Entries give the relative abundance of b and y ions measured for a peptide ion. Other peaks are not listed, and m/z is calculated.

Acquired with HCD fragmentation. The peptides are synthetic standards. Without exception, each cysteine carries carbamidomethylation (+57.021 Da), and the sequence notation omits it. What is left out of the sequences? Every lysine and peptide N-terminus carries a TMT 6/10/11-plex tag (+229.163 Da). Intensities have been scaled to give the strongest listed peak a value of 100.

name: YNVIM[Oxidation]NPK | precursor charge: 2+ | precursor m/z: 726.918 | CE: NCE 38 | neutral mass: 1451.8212
376.276  17 y1+
393.234  33 b1+
473.328  100 y2+
507.276  51 b2+
587.371  18 y3+
606.345  47 b3+
719.429  37 b4+
734.407  3 y4+
847.491  3 y5+
866.464  3 b5+
980.507  2 b6+
1060.602  1 y7+
$$$$

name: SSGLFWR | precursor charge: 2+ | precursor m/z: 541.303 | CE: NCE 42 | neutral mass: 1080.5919
175.119  100 y1+
317.202  12 b1+
361.198  10 y2+
404.234  8 b2+
461.256  47 b3+
508.267  4 y3+
574.340  63 b4+
621.351  1 y4+
678.372  4 y5+
721.408  24 b5+
765.404  6 y6+
$$$$

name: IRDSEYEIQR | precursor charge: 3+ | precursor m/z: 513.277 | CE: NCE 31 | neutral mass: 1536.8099
175.119  42 y1+
250.181  9 b2++
303.178  10 y2+
307.695  49 b3++
343.254  1 b1+
351.211  5 b4++
354.687  6 y5++
415.732  28 b5++
416.262  34 y3+
497.264  20 b6++
545.304  32 y4+
561.785  100 b7++
598.289  2 y9++
618.327  58 b8++
682.356  47 b9++
708.367  43 y5+
837.410  9 y6+
924.442  22 y7+
993.520  2 b6+
1039.469  6 y8+
1122.563  11 b7+
1235.647  4 b8+
$$$$

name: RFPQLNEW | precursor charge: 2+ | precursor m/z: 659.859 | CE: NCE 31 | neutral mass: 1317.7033
205.097  17 y1+
379.729  13 b4++
386.271  17 b1+
436.271  14 b5++
448.183  4 y3+
493.293  47 b6++
533.340  13 b2+
557.814  100 b7++
630.393  5 b3+
758.451  16 b4+
786.378  14 y6+
871.535  14 b5+
933.446  5 y7+
985.578  21 b6+
1114.621  22 b7+
$$$$

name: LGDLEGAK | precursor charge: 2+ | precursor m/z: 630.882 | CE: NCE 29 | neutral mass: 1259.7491
343.254  31 b1+
376.276  16 y1+
400.276  7 b2+
447.313  9 y2+
504.334  39 y3+
515.303  100 b3+
628.387  13 b4+
633.377  17 y4+
746.461  82 y5+
757.429  27 b5+
814.451  5 b6+
861.488  6 y6+
885.488  7 b7+
918.509  28 y7+
$$$$

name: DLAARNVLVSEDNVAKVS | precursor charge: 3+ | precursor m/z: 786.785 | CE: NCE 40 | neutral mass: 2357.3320
345.197  74 b1+
378.732  23 b5++
435.753  29 b6++
458.281  22 b2+
485.288  23 b7++
529.318  35 b3+
541.830  48 b8++
562.376  34 y3+
591.364  31 b9++
600.355  30 b4+
633.413  56 y4+
634.880  11 b10++
699.401  19 b11++
732.482  6 y5+
756.915  100 b12++
813.936  68 b13++
846.525  19 y6+
863.470  16 b14++
870.500  6 b6+
898.989  19 b15++
961.552  10 y7+
969.568  6 b7+
1007.578  11 y17++
1082.652  8 b8+
1177.626  11 y9+
1181.720  7 b9+
1276.695  4 y10+
1512.822  13 b12+
$$$$

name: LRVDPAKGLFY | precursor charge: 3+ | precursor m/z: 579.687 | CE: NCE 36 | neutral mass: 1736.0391
182.081  2 y1+
250.181  3 b2++
329.150  2 y2+
357.229  100 b4++
648.414  2 b8++
704.956  2 b9++
713.451  4 b4+
856.513  2 y5+
927.550  1 y6+
1024.603  23 y7+
$$$$

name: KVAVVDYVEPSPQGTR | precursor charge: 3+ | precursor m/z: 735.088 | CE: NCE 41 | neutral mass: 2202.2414
175.119  8 y1+
279.653  3 y5++
294.218  6 b1++
333.188  4 y3+
343.752  11 b2++
379.270  36 b3++
428.805  24 b4++
461.247  1 y4+
478.339  9 b5++
535.852  100 b6++
558.299  9 y5+
587.428  5 b1+
617.384  17 b7++
645.331  5 y6+
666.918  5 b8++
686.497  3 b2+
731.440  3 b9++
742.384  48 y7+
757.534  7 b3+
856.602  4 b4+
871.427  10 y8+
955.670  2 b5+
970.495  7 y9+
1070.697  12 b6+
1133.559  11 y10+
1233.761  3 b7+
1248.585  6 y11+
1347.654  3 y12+
$$$$

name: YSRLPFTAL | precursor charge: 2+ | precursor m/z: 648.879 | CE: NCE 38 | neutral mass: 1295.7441
132.102  40 y1+
203.139  52 y2+
304.187  18 y3+
375.229  18 b4++
393.234  40 b1+
423.755  18 b5++
451.255  2 y4+
480.266  12 b2+
497.290  43 b6++
547.813  90 b7++
548.308  100 y5+
583.332  65 b8++
636.367  38 b3+
661.392  10 y6+
749.451  10 b4+
817.493  8 y7+
904.525  30 y8+
993.572  8 b6+
1094.620  10 b7+
$$$$

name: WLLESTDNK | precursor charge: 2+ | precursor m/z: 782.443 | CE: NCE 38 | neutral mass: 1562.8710
376.276  29 y1+
416.250  100 b1+
490.319  76 y2+
529.334  57 b2+
605.346  10 y3+
642.418  24 b3+
706.393  9 y4+
771.460  21 b4+
793.425  21 y5+
858.492  7 b5+
922.468  14 y6+
959.540  2 b6+
1035.552  14 y7+
1074.567  12 b7+
1148.636  11 y8+
1188.610  2 b8+
$$$$

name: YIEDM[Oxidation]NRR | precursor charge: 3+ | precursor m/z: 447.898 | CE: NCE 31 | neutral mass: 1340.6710
166.114  2 y2++
175.119  29 y1+
223.135  9 y3++
296.653  56 y4++
354.166  20 y5++
393.234  38 b1+
445.263  2 y3+
475.230  3 y7++
506.318  45 b2+
584.287  9 b7++
635.360  39 b3+
750.387  100 b4+
$$$$